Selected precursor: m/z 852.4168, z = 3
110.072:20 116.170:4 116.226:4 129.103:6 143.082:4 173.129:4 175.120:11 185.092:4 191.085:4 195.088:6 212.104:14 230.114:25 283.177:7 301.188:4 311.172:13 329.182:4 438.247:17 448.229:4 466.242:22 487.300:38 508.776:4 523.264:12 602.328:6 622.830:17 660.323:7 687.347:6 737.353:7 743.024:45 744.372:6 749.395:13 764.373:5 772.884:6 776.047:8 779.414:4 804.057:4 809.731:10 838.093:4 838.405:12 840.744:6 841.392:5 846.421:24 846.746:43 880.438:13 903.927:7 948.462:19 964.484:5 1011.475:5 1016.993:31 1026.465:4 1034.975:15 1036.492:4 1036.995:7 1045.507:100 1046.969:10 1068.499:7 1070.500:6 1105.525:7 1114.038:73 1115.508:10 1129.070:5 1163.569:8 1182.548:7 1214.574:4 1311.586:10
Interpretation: GATVHGHSLRLDENGMMFDALQR
Est. probability: 99%
Modifications: none | Chemical formula: C107H171N35O34S2 | Error: +4.6 ppm | Explained intensity: 80% | Taxon: Methanococcus maripaludis | Measured neutral mass: 2554.229 Da | Order not shown by the fragments: G1-A2, S8-R10, L11-D12, L21-Q22
Interpreted peaks: y1 175.120, y4 487.300, y5 602.328, y6 749.395, y7 880.438, y8 1011.475, y9 1068.499, y10 1182.548, y11 1311.586, y16²⁺ 948.462, y17²⁺ 1016.993, y18²⁺ 1045.507, y19²⁺ 1114.038, y20²⁺ 1163.569, y20³⁺ 776.047, y21³⁺ 809.731, b3 230.114, b4 329.182, b5 466.242, b6 523.264, b7 660.323, b10²⁺ 508.776, b12²⁺ 622.830, b13²⁺ 687.347, b14²⁺ 744.372, b15²⁺ 772.884, b16²⁺ 838.405, b17²⁺ 903.927, b19²⁺ 1034.975, b20²⁺ 1070.500, y18-H2O²⁺ 1036.492, y18-NH3²⁺ 1036.995, y19-NH3²⁺ 1105.525, b3-H2O 212.104, b4-H2O 311.172, b5-H2O 448.229, b15-NH3²⁺ 764.373, b19-NH3²⁺ 1026.465, a4 301.188, a5 438.247, parent-NH3³⁺ 846.746, int. HG 195.088, imm. H 110.072

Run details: Species listed for the study: Nitratidesulfovibrio vulgaris str. Hildenborough and Methanococcus maripaludis S2. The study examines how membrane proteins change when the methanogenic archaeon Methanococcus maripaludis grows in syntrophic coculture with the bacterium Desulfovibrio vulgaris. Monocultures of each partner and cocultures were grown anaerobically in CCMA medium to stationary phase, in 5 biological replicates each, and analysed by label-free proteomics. Sample conditions: treatment: monoculture; material: whole cells; medium: CCMA medium, anaerobic, 37 °C; time: stationary phase. The sample was digested using trypsin. The instrument was Orbitrap Exploris 480, and the fragmentation method was HCD.